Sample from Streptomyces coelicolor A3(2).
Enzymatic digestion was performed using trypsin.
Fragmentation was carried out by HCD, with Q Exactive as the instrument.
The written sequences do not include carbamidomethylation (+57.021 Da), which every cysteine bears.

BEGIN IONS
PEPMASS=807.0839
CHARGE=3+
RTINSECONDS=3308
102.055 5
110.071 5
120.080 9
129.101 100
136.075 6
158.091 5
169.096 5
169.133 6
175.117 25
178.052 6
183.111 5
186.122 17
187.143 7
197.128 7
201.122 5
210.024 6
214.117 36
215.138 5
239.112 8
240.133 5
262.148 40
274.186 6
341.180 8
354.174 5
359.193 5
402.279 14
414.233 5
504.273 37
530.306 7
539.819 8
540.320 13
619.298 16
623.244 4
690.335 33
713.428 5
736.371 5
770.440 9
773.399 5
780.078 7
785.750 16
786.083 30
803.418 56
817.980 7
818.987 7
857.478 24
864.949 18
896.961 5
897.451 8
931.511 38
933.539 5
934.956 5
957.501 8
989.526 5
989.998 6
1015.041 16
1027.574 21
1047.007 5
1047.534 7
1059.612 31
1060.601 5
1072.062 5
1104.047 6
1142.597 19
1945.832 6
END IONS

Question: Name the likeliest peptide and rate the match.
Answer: {"GGVLDGKAM[Oxidation]SADEIKKLADLESR": 0.99}

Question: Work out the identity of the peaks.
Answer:
ion	m/z
y1	175.117
y2	262.148
y4	504.273
y5	619.298
y6	690.335
y7	803.418
y8	931.511
y9	1059.612
y9²⁺	530.306
y16²⁺	896.961
b3	214.117
y1-NH3	158.091
y16-CH4SO²⁺	864.949
b8-NH3²⁺	341.180
a3	186.122
prec-CH4SO³⁺	785.750
int LDGK	414.233
immonium E	102.055
prec-CH4SO³⁺ 13C	786.083

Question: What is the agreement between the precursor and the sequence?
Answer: The expected m/z is 807.0881, making the error -5.2 ppm.

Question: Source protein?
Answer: Large ribosomal subunit protein uL10 (rplJ, P41103), residues 107 to 129.